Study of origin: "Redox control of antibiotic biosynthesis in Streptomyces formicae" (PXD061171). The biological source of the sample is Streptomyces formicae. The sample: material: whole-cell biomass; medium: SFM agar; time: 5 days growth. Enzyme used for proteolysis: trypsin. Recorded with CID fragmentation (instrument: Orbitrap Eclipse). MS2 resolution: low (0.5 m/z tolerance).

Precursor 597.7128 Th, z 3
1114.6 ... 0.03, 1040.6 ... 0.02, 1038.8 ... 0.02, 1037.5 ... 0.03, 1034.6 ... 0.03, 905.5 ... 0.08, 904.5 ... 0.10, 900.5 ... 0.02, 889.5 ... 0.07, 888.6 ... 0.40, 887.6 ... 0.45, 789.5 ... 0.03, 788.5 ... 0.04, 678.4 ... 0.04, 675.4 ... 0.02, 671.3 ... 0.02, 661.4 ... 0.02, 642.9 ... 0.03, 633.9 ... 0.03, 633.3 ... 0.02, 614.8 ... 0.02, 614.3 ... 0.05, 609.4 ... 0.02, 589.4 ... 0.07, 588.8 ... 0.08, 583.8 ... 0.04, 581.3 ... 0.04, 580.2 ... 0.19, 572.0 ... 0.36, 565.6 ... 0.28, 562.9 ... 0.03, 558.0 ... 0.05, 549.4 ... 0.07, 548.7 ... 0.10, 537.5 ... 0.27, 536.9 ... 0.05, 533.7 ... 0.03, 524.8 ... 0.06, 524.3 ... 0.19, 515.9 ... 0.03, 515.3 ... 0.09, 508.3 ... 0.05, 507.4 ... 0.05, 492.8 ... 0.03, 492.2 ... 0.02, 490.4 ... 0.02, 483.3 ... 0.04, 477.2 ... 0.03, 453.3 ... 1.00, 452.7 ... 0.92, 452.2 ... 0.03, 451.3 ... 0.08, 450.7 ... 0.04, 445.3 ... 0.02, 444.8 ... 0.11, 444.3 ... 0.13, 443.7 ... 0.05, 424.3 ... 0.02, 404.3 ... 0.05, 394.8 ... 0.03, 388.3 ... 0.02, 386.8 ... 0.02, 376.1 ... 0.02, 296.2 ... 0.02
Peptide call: (tmtpro)-SLLGLVPPTTGK(tmtpro)
Certainty: 99%
Mass error: +0.2 ppm
Bonds covered: 7 of 11
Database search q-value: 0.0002
From protein: Putative peptide transport ATP-binding protein (KY5_5857c, A0A291QHF8)
Protein positions: 61-72
Order taken from the database: S1-G4, P8-T9
Fragment annotation:
452.7,y6++
887.6,b6
904.5,y6
451.3,y1
508.3,y2
788.5,b5
492.8,b7++
452.2,y1 isotope
609.4,y3
675.4,b4